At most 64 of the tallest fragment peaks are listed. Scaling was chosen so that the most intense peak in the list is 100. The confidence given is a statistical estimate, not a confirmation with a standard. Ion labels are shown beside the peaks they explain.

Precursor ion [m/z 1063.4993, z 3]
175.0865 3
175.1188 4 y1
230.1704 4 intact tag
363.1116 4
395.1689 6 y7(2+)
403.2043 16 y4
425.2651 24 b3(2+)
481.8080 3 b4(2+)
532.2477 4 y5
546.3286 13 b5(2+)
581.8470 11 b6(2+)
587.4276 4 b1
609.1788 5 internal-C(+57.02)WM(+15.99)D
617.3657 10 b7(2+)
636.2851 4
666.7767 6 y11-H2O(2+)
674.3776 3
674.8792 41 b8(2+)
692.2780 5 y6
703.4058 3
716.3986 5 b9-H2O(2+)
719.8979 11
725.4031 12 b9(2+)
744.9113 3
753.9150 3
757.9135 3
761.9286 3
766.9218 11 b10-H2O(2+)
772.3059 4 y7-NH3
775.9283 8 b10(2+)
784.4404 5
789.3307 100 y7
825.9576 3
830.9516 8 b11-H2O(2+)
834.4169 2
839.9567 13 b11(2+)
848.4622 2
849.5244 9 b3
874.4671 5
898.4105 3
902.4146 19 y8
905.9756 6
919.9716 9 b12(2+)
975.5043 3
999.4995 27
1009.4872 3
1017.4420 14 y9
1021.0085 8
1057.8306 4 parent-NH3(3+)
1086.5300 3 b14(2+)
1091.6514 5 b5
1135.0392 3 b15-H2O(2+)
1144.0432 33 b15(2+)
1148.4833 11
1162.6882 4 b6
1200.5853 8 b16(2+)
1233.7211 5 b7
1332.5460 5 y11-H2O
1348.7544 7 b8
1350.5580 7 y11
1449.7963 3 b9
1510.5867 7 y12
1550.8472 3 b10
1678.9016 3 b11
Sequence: (+229.16)-K(+229.16)FDIEAADTTQC(+57.02)WM(+15.99)DIPC(+57.02)EGGNR (confidence 0.55) / (+229.16)-K(+229.16)FDIEAADTTQC(+57.02)W(+15.99)MDIPC(+57.02)EGGNR (confidence 0.45)
Localization is not certain.
Organism: Oceanidesulfovibrio marinus

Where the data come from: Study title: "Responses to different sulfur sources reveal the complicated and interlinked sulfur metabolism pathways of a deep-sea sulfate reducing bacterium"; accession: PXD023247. The specimen is from Oceanidesulfovibrio marinus. Conditions of this sample: run type: fraction series; strain: CS1; material: cells. Digest: trypsin. Spectra were acquired by HCD fragmentation; the instrument was Q Exactive Plus.